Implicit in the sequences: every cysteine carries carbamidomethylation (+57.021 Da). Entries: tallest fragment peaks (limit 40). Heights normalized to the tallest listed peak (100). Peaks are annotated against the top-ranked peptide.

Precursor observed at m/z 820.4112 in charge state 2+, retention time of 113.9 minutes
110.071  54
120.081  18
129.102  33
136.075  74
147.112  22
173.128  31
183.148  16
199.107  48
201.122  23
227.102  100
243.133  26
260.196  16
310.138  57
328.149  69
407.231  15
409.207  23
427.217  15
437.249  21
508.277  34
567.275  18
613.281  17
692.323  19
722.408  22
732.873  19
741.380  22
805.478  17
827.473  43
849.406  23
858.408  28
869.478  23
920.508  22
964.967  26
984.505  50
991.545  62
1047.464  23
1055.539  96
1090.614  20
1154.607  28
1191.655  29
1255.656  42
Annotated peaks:
m/z 147.11: y1+
m/z 260.20: y2+
m/z 407.23: y3+
m/z 508.28: y4+
m/z 722.41: y6+
m/z 869.48: y7+
m/z 984.51: y8+
m/z 1055.54: y9+
m/z 1154.61: y10+
m/z 1255.66: y11+
m/z 741.38: y13++
m/z 129.10: y1-H2O+
m/z 805.48: y7-CH4SO+
m/z 920.51: y8-CH4SO+
m/z 991.55: y9-CH4SO+
m/z 1090.61: y10-CH4SO+
m/z 1191.66: y11-CH4SO+
m/z 567.28: b6-H2O+
m/z 310.14: int PET-H2O
m/z 328.15: int PET
m/z 427.22: int PETV
m/z 613.28: int PETVAD
m/z 120.08: imm. F
Call: ASPETVADFTLTM(+15.99)LK (90%)
PTMs: oxidation on M13
Formula: C72H118N16O25S
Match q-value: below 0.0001
Measured neutral mass: 1638.808 Da

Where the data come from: The sample: organism: Arabidopsis thaliana; strain: Col-0; material: purified chloroplasts from rosette leaves; time: about 9 weeks after sowing; medium: potting mix, short day (10 h light); extract: PreOmics iST lysis, S-trap tryptic digest. Enzyme: trypsin. MS/MS on Q Exactive HF, fragmentation by HCD.